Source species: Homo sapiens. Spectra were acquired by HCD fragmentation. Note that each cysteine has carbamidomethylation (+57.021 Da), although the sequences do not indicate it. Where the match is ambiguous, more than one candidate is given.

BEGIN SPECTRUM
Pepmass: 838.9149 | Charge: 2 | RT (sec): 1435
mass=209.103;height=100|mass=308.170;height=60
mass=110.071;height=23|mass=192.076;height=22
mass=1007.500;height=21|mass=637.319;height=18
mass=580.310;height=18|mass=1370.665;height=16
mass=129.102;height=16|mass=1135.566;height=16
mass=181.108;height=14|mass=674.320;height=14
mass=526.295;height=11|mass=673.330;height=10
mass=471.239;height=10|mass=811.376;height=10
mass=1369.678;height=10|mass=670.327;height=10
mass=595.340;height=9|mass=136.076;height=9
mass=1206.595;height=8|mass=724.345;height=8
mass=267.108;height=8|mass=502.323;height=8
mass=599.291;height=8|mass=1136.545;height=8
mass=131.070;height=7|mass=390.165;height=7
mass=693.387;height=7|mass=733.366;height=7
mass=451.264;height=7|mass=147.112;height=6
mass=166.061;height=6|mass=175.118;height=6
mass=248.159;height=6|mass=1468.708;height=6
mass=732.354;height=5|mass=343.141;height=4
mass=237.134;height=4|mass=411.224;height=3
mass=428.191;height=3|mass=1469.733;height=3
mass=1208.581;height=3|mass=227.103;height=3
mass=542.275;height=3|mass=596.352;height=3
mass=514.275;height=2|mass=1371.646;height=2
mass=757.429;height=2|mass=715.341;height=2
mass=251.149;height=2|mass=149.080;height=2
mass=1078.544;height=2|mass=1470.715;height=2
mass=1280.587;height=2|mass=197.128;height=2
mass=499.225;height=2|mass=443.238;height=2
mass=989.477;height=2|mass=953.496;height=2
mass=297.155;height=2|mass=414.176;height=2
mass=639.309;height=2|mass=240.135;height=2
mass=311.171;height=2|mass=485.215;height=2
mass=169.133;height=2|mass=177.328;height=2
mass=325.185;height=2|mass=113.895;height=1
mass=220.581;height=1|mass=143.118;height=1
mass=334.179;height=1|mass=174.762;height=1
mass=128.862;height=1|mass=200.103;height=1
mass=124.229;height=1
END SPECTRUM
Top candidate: AHVYAGAPVSSPEYTK (prob. 99%)
Theoretical neutral mass: 1675.8206 Da
Intensity explained: 65%
From protein: Ubiquitin-conjugating enzyme E2 K (UBE2K, P61086)
Protein positions: 149-164
Assignments:
110.071	imm(H)
129.102	y1-H2O
136.076	imm(Y)
147.112	y1
169.133	internal PV-CO
181.108	a2
197.128	internal PV
200.103	internal AGA
209.103	b2
227.103	internal PE
237.134	internal HV
248.159	y2
297.155	internal AGAP
308.170	b3
325.185	internal GAPV
390.165	internal PEY
411.224	y3
443.238	a4
471.239	b4
514.275	a5
542.275	b5
599.291	b6
637.319	y5
670.327	b7
715.341	b14²⁺
724.345	y6
811.376	y7
953.496	b10
989.477	y9-H2O
1007.500	y9
1078.544	y10
1135.566	y11
1206.595	y12
1369.678	y13
1468.708	y14